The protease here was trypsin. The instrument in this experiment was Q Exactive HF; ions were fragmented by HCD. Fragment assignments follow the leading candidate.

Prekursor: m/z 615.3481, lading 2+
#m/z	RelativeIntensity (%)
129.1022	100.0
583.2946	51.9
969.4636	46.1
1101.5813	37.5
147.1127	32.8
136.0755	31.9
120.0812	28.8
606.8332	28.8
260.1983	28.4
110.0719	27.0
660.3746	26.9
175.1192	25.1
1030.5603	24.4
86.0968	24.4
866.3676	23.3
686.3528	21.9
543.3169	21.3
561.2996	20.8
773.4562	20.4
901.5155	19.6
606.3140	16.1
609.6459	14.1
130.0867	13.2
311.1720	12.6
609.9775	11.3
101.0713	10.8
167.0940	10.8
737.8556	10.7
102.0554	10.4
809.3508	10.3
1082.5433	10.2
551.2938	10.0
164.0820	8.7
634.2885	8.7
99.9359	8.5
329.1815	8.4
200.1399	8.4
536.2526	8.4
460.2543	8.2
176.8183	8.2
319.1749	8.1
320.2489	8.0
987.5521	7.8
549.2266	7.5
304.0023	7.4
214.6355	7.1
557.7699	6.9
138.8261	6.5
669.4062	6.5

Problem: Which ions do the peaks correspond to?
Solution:
- y1, 175.1192
- y4, 460.2543
- y5, 561.2996
- y6, 660.3746
- y7, 773.4562
- y8, 901.5155
- y9, 1030.5603
- y10, 1101.5813
- y10 2+, 551.2938
- b2, 200.1399
- b3, 329.1815
- b6, 669.4062
- b3-H2O, 311.1720
- prec-NH3 2+, 606.8332
- Imm-L/I, 86.0968
- Imm-Q, 101.0713
- Imm-E, 102.0554

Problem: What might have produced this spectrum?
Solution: KAEQLVTGVER (confident)